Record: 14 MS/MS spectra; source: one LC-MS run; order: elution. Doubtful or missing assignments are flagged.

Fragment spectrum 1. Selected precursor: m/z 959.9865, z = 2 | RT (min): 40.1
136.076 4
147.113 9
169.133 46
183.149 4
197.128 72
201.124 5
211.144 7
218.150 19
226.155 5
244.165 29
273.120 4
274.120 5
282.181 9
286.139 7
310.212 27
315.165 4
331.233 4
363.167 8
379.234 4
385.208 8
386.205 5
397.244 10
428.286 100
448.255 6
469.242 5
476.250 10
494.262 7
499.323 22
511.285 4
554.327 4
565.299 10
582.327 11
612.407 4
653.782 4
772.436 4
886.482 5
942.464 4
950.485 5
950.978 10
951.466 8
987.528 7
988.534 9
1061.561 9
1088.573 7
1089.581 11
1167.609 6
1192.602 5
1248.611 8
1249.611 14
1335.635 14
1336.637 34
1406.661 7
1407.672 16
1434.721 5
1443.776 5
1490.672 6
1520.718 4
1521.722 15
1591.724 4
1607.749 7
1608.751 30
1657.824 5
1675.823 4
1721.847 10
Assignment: VGEVVNQMGSASAAAQGLTK selected as M+1 - 65%
Marked peaks:
950.98 p-NH3++
147.11 y1
1061.56 y12
385.21 b4
286.14 b3
494.26 y11-NH3++
1192.60 y13
950.49 p-H2O++

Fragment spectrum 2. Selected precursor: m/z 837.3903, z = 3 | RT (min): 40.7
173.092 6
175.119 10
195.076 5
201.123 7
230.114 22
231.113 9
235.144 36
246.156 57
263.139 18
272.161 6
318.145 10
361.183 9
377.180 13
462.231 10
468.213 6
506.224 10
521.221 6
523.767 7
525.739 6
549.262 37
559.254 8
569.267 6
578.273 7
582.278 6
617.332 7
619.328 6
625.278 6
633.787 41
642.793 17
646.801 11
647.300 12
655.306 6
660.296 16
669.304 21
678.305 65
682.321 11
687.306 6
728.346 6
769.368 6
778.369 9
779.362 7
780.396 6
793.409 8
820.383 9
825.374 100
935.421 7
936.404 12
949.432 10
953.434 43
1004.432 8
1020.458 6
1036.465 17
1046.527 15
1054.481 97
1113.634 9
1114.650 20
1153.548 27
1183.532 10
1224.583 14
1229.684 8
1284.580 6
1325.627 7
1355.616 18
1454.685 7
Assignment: YVNEKGEESFTAVTQFESTDAR selected as M+2 - 99%
Molecular formula: C108H162N28O41 | Calculated mass: 2507.1452 Da | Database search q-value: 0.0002 | Protein's organism: Psylliodes chrysocephalus
Marked peaks:
825.37 y7
1054.48 y9
678.31 y6
246.16 y2
953.43 y8
633.79 b11-H2O++
549.26 y5
235.14 a2
1153.55 y10
230.11 internal TQ
669.30 b12-H2O++
263.14 b2
1355.62 b12
1036.47 b9
642.79 b11++
660.30 y6-H2O
1224.58 y11
377.18 b3
936.40 y8-NH3
506.22 b4
949.43 b8
175.12 y1
1183.53 b10
462.23 y4
361.18 y3
820.38 b7
778.37 b14++
1454.69 b13
935.42 y8-H2O
201.12 internal VT
1325.63 y12
173.09 internal TA
769.37 b14-H2O++
468.21 y8-H2O++
1284.58 b11
728.35 y13-NH3++
272.16 internal TAV

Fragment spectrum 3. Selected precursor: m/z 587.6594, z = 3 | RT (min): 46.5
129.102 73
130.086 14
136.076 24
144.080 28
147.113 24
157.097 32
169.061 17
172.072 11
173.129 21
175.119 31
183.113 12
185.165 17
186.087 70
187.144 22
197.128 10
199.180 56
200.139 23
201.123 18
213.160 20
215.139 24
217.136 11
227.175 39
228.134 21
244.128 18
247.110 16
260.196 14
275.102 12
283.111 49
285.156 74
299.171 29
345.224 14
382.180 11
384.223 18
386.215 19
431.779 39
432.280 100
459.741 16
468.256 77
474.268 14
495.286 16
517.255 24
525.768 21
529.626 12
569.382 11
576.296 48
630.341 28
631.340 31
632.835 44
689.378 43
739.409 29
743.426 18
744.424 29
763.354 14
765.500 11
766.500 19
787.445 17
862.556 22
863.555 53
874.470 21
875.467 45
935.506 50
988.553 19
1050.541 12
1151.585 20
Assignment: GVQVLITDPNHLEGIR - 99%
Molecular formula: C77H129N23O24 | Calculated mass: 1759.9581 Da | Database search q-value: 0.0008 | Protein's organism: Psylliodes chrysocephalus
Marked peaks:
468.26 y8++
285.16 b3
129.10 a2
935.51 y8
576.30 y10++
632.84 y11++
689.38 y12++
157.10 b2
175.12 y1
517.26 y9-NH3++
525.77 y9++
1151.59 y10
384.22 b4
459.74 y8-NH3++
345.22 y3
474.27 y4
1050.54 y9

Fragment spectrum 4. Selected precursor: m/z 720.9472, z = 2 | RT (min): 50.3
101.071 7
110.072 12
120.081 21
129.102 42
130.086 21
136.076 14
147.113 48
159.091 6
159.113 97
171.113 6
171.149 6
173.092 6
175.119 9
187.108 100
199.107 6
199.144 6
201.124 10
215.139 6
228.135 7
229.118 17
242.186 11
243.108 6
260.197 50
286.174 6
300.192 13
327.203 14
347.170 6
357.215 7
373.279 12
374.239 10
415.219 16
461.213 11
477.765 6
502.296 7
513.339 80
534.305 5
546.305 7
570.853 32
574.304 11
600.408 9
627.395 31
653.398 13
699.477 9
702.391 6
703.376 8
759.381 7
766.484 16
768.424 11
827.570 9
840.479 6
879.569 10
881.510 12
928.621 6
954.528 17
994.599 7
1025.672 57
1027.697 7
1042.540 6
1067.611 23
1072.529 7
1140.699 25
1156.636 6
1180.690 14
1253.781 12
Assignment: SVIDPTKVNIILK selected as M+1 - 99%
Molecular formula: C66H118N16O19 | Calculated mass: 1438.8759 Da | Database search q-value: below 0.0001 | Protein's organism: Psylliodes chrysocephalus
Marked peaks:
187.11 b2
159.11 a2
513.34 y9++
1025.67 y9
260.20 y2
147.11 y1
129.10 y1-H2O
570.85 y10++
627.40 y11++
1140.70 y10
1067.61 b10
130.09 y1-NH3
954.53 b9
229.12 internal ID
415.22 b4
327.20 internal PTK
1180.69 b11
300.19 b3
653.40 internal PTKVNI
1253.78 y11
373.28 y3
242.19 y2-H2O
201.12 internal ID-CO
600.41 y5
699.48 y6
827.57 y7
228.14 internal NI
928.62 y8
477.77 b9++
199.11 internal PT
840.48 b8
171.11 internal PT-CO
534.31 b10++

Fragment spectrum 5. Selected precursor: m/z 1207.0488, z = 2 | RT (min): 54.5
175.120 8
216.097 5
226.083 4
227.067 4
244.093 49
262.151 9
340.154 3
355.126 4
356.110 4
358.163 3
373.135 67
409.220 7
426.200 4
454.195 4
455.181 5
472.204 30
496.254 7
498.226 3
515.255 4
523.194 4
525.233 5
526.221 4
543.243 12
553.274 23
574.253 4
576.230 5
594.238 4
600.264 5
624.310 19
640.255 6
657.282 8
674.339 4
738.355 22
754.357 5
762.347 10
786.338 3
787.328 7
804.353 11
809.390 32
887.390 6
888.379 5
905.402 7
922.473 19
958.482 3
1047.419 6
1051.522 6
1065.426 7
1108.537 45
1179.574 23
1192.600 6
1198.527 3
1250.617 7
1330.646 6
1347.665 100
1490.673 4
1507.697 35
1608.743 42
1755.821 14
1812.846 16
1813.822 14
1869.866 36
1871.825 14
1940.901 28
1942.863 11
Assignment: NEEVAGGFTC[Carbamidomethyl]PAAGEIANAGSFSR selected as M+1 - 99%
Molecular formula: C101H154N30O37S | Calculated mass: 2411.0812 Da | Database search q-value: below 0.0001 | Protein's organism: Psylliodes chrysocephalus
Marked peaks:
1347.67 y14
373.14 b3
244.09 b2
1108.54 y11
1608.74 y16
1869.87 y19
1507.70 y15
809.39 y8
472.20 b4
1940.90 y20
553.27 y5
1179.57 y12
738.36 y7
922.47 y9
624.31 y6
1812.85 y18
1755.82 y17
543.24 b5
804.35 b8
262.15 y2
175.12 y1
657.28 b7
409.22 y3
1065.43 b10
905.40 b9
787.33 b8-NH3
1250.62 y13
496.25 y4
1051.52 y10
1330.65 y14-NH3
640.26 b7-NH3
1047.42 b10-H2O
887.39 b9-H2O
216.10 a2
888.38 b9-NH3
600.26 b6
525.23 b5-H2O
754.36 y15++
455.18 b4-NH3
226.08 b2-H2O
1490.67 y15-NH3
355.13 b3-H2O
356.11 b3-NH3
526.22 b5-NH3
674.34 y14++
426.20 internal PAAGE
454.20 b4-H2O
227.07 b2-NH3
358.16 internal EEV
786.34 b8-H2O

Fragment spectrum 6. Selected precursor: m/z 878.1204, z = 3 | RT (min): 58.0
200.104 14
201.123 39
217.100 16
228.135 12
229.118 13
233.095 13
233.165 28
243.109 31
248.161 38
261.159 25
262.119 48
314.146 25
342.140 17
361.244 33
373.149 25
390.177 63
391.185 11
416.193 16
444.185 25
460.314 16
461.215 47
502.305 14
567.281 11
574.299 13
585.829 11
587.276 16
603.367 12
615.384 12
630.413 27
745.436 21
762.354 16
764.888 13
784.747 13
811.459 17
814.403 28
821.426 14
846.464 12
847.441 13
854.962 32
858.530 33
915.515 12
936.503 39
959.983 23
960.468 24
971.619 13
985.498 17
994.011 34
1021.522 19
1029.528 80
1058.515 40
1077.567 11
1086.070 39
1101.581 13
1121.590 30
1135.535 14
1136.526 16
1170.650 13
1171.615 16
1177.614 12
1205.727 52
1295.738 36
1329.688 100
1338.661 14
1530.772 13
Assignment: FNQALADYSSNTNPHIIDGIVLTK selected as M+1 - 99%
Molecular formula: C117H183N31O38 | Calculated mass: 2630.3340 Da | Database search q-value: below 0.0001 | Protein's organism: Psylliodes chrysocephalus
Marked peaks:
1029.53 y19++
390.18 b3
1205.73 y11
262.12 b2
461.22 b4
1086.07 y20++
201.12 internal ID-CO
936.50 y17++
248.16 y2
994.01 y18++
361.24 y3
858.53 y8
854.96 y16++
243.11 internal NQ
1121.59 y21++
630.41 y6
444.19 b4-NH3
314.15 internal NQA
373.15 b3-NH3
985.50 y18-NH3++
460.31 y4
200.10 internal QA
971.62 y9
574.30 b5
229.12 internal ID
603.37 y11++
1077.57 y20-NH3++

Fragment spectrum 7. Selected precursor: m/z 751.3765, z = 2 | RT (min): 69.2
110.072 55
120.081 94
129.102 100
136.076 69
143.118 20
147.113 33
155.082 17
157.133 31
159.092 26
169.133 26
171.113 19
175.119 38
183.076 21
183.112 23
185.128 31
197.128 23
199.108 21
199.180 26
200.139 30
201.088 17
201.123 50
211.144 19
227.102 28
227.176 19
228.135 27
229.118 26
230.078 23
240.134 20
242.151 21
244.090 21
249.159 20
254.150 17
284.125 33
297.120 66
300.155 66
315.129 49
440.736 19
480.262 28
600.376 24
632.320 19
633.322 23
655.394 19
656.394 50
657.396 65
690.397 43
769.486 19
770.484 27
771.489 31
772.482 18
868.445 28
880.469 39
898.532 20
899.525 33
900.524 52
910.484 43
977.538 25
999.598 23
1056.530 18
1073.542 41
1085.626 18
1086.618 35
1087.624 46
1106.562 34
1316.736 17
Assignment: EANLYGYPIWFK selected as M+1 - 90%
Molecular formula: C75H101N15O18 | Calculated mass: 1499.7449 Da | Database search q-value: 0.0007 | Protein's organism: Psylliodes chrysocephalus
Marked peaks:
129.10 y1-H2O
120.08 Imm-F
136.08 Imm-Y
297.12 b3-H2O
315.13 b3
690.40 y5
910.48 y7
1073.54 y8
147.11 y1
480.26 y3
159.09 Imm-W
183.08 b2-H2O
1056.53 y8-NH3
201.09 b2

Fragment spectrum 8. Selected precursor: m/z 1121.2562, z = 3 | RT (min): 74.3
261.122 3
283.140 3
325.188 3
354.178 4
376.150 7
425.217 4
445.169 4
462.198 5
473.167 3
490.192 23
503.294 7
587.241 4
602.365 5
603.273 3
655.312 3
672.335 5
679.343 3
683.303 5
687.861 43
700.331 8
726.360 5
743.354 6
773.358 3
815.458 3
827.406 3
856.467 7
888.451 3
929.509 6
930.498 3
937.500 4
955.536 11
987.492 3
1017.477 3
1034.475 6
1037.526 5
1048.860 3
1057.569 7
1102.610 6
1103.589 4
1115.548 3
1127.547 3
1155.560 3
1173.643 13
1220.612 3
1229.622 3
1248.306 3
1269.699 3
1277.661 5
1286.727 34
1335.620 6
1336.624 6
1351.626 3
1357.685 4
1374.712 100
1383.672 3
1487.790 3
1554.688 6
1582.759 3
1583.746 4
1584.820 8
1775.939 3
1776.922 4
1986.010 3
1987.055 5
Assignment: KWVNTQVVFALPYDNPIPGYQNNVVNTLR selected as M+2 - 98%
Molecular formula: C155H235N41O43 | Calculated mass: 3358.7462 Da | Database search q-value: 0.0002 | Protein's organism: Psylliodes chrysocephalus
Marked peaks:
1374.71 y12
687.86 y12++
1286.73 b11
490.19 internal PYDN
1173.64 b10
955.54 b8
1584.82 y14
700.33 internal PYDNPI
376.15 internal PYD
1057.57 y9
503.29 y4
856.47 b7
1102.61 b9
929.51 y8
602.37 y5
1037.53 y18++
1277.66 y11
1357.69 y12-NH3
1269.70 b11-NH3
1775.94 b15
325.19 internal NPI
1487.79 y13
888.45 b15++
679.34 y12-NH3++
815.46 y7
261.12 internal PY
1986.01 b17

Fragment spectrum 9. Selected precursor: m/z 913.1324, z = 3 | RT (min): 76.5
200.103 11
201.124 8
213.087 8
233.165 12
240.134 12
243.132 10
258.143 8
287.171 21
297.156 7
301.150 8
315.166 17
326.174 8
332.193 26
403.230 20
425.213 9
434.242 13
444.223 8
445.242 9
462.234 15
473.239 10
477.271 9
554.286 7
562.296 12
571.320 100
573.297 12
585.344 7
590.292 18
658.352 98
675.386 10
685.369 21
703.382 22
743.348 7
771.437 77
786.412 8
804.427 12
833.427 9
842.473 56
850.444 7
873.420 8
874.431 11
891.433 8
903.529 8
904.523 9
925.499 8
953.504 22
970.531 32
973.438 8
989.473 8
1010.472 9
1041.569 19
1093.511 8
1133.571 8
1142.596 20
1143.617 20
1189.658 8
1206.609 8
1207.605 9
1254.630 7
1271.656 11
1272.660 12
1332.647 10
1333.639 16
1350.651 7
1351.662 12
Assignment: GSGLFGAITSSDLGSLETAQALSPAAGQK selected as M+3 - 90%
Molecular formula: C117H192N32O43 | Calculated mass: 2733.3821 Da | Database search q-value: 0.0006 | Protein's organism: Psylliodes chrysocephalus
Marked peaks:
571.32 y6
658.35 y7
771.44 y8
842.47 y9
970.53 y10
332.19 y3
703.38 b8
953.50 y10-NH3
685.37 b8-H2O
287.17 a4
403.23 y4
1041.57 y11
590.29 b7
315.17 b4
1333.64 b15-H2O isotope
462.23 b5
434.24 a5
562.30 a7
1351.66 b15 isotope
804.43 b9
240.13 internal PAA
1272.66 y13 isotope
200.10 internal AQ
1271.66 y13
675.39 a8
1332.65 b15-H2O
243.13 internal LE
1207.61 b13 isotope
425.21 internal PAAGQ
1093.51 b12
301.15 internal TAQ
786.41 b9-H2O
444.22 b5-H2O
1206.61 b13
201.12 internal SL
258.14 y2-NH3
1254.63 y13-NH3
1350.65 b15
297.16 b4-H2O

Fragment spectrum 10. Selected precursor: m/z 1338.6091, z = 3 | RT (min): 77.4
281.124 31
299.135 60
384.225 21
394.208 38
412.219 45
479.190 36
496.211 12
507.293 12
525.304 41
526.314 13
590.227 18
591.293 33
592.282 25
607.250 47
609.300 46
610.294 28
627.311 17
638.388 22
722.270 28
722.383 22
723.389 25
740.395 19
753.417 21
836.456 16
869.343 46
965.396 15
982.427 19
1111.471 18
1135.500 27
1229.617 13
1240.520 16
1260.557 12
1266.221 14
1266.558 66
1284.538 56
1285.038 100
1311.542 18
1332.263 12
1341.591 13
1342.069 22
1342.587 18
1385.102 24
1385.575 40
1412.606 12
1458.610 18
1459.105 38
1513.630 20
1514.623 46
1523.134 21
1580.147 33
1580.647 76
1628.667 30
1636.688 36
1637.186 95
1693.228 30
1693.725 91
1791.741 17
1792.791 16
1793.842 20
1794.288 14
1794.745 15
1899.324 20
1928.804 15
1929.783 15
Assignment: NTPNSIIIDQFSNPSN[Deamidated]PIMHYDTTAEEIFDQC[Carbamidomethyl]DGK selected as M+1 - 55%; NTPNSIIIDQFSN[Deamidated]PSNPIMHYDTTAEEIFDQC[Carbamidomethyl]DGK selected as M+1 - 30%
Protein's organism: Psylliodes chrysocephalus
Marked peaks (best match):
1285.04 y22++
1637.19 y28++
1693.73 y29++
1580.65 y27++
1266.56 y33+++
299.14 internal PNS
607.25 y5
1514.62 y26-NH3++
609.30 b6-H2O
869.34 y7
412.22 internal PNSI
525.30 internal PNSII
1385.58 y24++
1459.11 y25++
479.19 y4
281.12 internal PNS-H2O
1628.67 y14
722.27 y6
610.29 b6-NH3
1135.50 y19++
723.39 b7-H2O isotope
722.38 b7-H2O
1342.07 y23++
638.39 internal PNSIII
1523.13 y26++
1513.63 y13
1899.32 y33++
982.43 y8
740.40 b7
1111.47 y9
590.23 y5-NH3
1311.54 y11
1791.74 y15
627.31 b6
836.46 b8-NH3
1240.52 y10
1928.80 y16
965.40 y8-NH3
1332.26 p-H2O+++
1412.61 y12
496.21 b5-H2O

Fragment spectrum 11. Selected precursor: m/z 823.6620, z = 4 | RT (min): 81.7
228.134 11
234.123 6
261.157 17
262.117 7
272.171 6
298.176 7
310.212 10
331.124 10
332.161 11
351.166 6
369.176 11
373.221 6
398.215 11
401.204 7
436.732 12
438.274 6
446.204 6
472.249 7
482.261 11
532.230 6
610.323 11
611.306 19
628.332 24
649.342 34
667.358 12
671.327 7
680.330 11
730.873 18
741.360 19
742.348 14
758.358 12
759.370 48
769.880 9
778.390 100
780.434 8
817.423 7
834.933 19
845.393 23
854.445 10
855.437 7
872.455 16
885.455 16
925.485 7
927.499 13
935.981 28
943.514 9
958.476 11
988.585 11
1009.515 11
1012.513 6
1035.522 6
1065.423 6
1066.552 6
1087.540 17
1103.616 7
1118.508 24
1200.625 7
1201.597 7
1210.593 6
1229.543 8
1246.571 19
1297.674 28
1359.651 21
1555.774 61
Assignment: QVTGLEMIASENFTTLPVLQC[Carbamidomethyl]LSSC[Carbamidomethyl]LHNK selected as M+1 - 95%
Molecular formula: C141H232N38O46S3 | Calculated mass: 3289.6145 Da | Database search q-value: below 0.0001 | Protein's organism: Psylliodes chrysocephalus
Marked peaks:
778.39 y13++
1555.77 y13
759.37 b7
935.98 y16++
1118.51 y9
628.33 b6
845.39 y7
1359.65 y11
1246.57 y10
741.36 b7-H2O
834.93 y14++
611.31 b6-NH3
261.16 y2
885.46 y15++
872.46 b8
742.35 b7-NH3
758.36 y6
610.32 b6-H2O
369.18 b4-NH3
1009.52 y17++
398.22 y3
228.13 b2
482.26 b5-NH3
680.33 y11++
958.48 y8
854.45 b8-H2O
310.21 internal LPV
331.12 internal SEN
769.88 y13-NH3++
1229.54 y10-NH3
671.33 y5
855.44 b8-NH3
401.20 internal TGLE
262.12 internal NF
925.49 b9-H2O
234.12 internal NF-CO
438.27 internal PVLQ
1012.51 b10-H2O

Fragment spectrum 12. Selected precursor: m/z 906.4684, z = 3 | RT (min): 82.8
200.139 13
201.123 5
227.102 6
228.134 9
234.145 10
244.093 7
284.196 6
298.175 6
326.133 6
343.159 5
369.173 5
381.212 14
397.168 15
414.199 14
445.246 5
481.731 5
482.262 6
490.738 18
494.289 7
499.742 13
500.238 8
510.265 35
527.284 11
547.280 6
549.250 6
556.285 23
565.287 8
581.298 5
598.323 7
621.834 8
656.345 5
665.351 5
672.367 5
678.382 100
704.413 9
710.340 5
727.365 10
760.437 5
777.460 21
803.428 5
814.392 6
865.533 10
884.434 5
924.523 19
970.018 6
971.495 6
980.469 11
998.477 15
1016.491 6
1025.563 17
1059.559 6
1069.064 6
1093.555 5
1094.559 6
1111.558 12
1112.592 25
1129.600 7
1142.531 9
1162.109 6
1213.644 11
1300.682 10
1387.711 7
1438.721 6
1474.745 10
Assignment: QVDAIAESTTILSSSTSTFVPSLFSK selected as M+1 - 99%
Molecular formula: C120H194N28O43 | Calculated mass: 2715.3855 Da | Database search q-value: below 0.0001 | Protein's organism: Psylliodes chrysocephalus
Marked peaks:
678.38 y6
510.27 b5-NH3
1112.59 y10
777.46 y7
924.52 y8
1025.56 y9
397.17 b4-NH3
998.48 b10-H2O
414.20 b4
381.21 y3
200.14 a2
1111.56 b11-H2O
527.28 b5
1213.64 y11
234.15 y2
727.37 b7
1300.68 y12
1474.75 y14
228.13 b2
1387.71 y13
598.32 b6
494.29 y4
326.13 b3-NH3
814.39 b8
1016.49 b10
298.18 internal PSL
581.30 b6-NH3
343.16 b3
710.34 b7-NH3
445.25 internal TFVP
760.44 y7-NH3
201.12 internal LS

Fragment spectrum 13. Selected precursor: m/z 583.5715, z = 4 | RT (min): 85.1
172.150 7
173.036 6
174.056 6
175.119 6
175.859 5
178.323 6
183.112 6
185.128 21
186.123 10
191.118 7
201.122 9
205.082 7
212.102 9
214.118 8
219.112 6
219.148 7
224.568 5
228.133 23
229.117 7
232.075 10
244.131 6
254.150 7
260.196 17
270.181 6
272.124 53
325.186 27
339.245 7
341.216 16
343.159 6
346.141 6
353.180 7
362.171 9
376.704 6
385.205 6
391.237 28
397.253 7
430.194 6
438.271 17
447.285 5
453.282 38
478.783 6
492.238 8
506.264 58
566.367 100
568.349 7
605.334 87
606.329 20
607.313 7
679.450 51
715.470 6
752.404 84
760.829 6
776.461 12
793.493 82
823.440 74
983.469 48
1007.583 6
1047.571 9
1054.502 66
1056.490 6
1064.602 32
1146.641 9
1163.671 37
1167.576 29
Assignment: KPNLILNVDGVIAC[Carbamidomethyl]AFVDMLK selected as M+1 - 99%
Molecular formula: C105H176N26O29S2 | Calculated mass: 2329.2538 Da | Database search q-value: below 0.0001 | Protein's organism: Psylliodes chrysocephalus
Marked peaks:
566.37 b5
605.33 y5
752.40 y6
793.49 b7
823.44 y7
1054.50 y9
506.26 y4
272.12 internal VDG
679.45 b6
983.47 y8
453.28 b4
1163.67 b11
1064.60 b10
391.24 y3
325.19 internal PNL
228.13 internal NL
185.13 internal IA
260.20 y2
438.27 b8-NH3++
341.22 internal NLI
776.46 b7-NH3
186.12 internal NV-CO
232.08 internal AC[Carbamidomethyl]
212.10 internal PN
362.17 internal FVD
1146.64 b11-NH3
492.24 y8++
214.12 internal NV
191.12 internal AF-CO
397.25 b7++
1007.58 b9
385.21 internal DGVI
270.18 internal GVI
219.11 internal AF
346.14 internal VDM
376.70 y6++

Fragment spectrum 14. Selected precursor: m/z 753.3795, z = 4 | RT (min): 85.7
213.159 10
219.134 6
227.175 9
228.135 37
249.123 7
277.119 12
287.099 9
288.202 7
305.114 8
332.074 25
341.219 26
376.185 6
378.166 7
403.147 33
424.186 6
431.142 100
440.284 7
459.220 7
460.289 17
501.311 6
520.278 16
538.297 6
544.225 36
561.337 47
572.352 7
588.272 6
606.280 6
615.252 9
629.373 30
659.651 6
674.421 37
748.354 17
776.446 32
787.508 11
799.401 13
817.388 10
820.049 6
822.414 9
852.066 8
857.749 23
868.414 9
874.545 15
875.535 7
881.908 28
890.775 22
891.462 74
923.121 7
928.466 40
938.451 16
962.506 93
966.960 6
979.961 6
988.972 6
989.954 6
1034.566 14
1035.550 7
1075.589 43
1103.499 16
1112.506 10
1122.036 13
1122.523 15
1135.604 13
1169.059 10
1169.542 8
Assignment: NILVLNTPGGNAISAC[Carbamidomethyl]ELTC[Carbamidomethyl]SLITTLAR with a calcium ion in place of two protons (+37.947 Da); the site is not settled - 40%
Marked peaks:
561.34 y5
1075.59 b11-H2O
674.42 y6
228.14 b2
341.22 b3
460.29 y4
874.55 y8
1034.57 y9
1122.04 y21++
787.51 y7
440.28 b4

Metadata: The sample comes from Psylliodes chrysocephalus. The study asks whether the microRNA pathway regulates obligatory summer dormancy (aestivation) in the cabbage stem flea beetle. Female adults fed dsRNA against Dicer-1 and Drosha, or control dsRNA against GFP, were sampled before aestivation (5 days) and during aestivation (15 days), with controls also at 30 days. Whole-body proteomes were compared by label-free quantification. Experimental condition: material: whole body, adult females (pool of 4). The peptides come from proteins digested with trypsin. Spectra were recorded on Q Exactive using HCD fragmentation.